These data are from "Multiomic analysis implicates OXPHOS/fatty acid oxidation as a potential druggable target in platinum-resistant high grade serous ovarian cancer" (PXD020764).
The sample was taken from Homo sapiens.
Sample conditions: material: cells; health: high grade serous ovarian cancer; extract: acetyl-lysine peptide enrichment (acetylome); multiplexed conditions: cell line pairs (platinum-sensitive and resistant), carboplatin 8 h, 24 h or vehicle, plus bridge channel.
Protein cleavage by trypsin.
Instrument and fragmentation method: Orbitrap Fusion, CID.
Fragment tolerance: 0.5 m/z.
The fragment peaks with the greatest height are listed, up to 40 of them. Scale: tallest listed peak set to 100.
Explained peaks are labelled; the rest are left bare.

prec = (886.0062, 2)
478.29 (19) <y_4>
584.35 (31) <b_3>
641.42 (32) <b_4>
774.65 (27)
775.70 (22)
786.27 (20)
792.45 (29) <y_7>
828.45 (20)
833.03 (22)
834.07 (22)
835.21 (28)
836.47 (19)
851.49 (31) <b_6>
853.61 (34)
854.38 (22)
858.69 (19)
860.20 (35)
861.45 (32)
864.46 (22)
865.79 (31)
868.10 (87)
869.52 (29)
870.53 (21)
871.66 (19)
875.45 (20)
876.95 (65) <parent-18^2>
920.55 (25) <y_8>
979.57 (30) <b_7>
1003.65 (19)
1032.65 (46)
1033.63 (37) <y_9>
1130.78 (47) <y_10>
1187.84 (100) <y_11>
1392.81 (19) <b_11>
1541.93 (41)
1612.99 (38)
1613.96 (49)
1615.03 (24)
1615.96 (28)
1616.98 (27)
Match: [TMT6plex]-PSK[Acetyl]GPLQSVQVFGR (confident, 99%)
Cleavages seen: 7 of 13
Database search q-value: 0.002
Protein's organism: Homo sapiens
Observed mass: 1769.998 Da
Residues the ladder does not order: P1-K3, S8-Q10, F12-R14